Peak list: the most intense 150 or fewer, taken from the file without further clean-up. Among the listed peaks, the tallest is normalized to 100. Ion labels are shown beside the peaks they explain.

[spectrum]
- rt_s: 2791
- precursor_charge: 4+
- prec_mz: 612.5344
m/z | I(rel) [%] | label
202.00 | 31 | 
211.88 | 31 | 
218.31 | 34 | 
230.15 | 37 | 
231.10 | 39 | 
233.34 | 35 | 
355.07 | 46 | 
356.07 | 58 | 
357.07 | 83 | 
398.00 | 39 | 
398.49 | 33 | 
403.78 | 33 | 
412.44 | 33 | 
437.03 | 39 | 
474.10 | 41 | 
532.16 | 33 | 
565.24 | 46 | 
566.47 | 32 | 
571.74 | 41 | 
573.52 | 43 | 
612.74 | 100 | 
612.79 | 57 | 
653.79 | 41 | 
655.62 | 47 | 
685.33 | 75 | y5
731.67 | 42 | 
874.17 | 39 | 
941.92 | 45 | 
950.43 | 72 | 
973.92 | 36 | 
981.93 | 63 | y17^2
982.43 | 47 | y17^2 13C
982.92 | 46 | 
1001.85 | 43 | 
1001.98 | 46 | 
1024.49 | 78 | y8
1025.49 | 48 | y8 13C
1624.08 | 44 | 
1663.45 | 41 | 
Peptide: ASPTKPGNAM[+15.9949]SNNHPQNPYYSR
Confidence in the match: 60%

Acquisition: The sample was sourced from Chlorobaculum tepidum TLS. Conditions of this sample: material: whole cell lysate; time: 20 hours post incubation. Protein digestion was performed with trypsin. For these spectra the fragmentation method was HCD.